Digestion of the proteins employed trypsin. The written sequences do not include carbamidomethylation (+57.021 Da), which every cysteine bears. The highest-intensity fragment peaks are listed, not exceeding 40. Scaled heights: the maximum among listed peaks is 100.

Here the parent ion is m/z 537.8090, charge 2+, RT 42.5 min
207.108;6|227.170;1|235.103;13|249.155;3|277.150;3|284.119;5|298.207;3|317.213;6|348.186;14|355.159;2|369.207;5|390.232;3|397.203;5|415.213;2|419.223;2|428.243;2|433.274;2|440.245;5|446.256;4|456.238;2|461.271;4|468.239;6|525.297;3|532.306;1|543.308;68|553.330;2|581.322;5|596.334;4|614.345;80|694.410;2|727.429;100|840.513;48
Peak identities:
ion	m/z
y3	317.21
y4	446.26
y5	543.31
y6	614.35
y7	727.43
y8	840.51
b2	235.10
b3	348.19
b4	461.27
b5	532.31
y4-H2O	428.24
y5-H2O	525.30
y6-H2O	596.33
a2	207.11
a4	433.27
YI-CO internal	249.16
YI internal	277.15
PEG internal	284.12
ILA internal	298.21
APEG internal	355.16
YIL internal	390.23
PEGL internal	397.20
Best hit: AYILAPEGLK [very strong]
Modifications: none
Chemical formula: C51H83N11O14
Matched intensity: 92%
Cleavages seen: 6 of 9
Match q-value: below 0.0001
Stretches of unproven order: A1-Y2, G8-K10